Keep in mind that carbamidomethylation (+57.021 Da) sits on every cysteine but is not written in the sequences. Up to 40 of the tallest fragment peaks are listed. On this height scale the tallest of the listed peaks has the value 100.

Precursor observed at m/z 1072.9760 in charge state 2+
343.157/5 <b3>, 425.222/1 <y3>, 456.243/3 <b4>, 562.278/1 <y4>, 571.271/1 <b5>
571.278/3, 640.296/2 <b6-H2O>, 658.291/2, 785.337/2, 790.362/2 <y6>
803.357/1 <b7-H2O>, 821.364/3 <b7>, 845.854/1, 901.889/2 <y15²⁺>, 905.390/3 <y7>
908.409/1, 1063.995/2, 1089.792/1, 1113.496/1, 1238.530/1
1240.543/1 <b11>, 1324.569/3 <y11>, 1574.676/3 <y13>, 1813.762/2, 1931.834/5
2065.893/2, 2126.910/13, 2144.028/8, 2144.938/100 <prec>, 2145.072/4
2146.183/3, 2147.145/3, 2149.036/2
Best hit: NVEIDSYSGFQDNNHFMK (confident)
PTMs: none
Elemental formula: C93H133N25O32S
Monoisotopic mass: 2143.9269 Da
Error: +4.9 ppm
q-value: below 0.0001

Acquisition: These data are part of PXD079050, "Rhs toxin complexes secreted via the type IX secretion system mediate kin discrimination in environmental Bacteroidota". Biological source: Chryseobacterium nematophagum. Proteins were subjected to digestion with trypsin. Source instrument: timsTOF HT.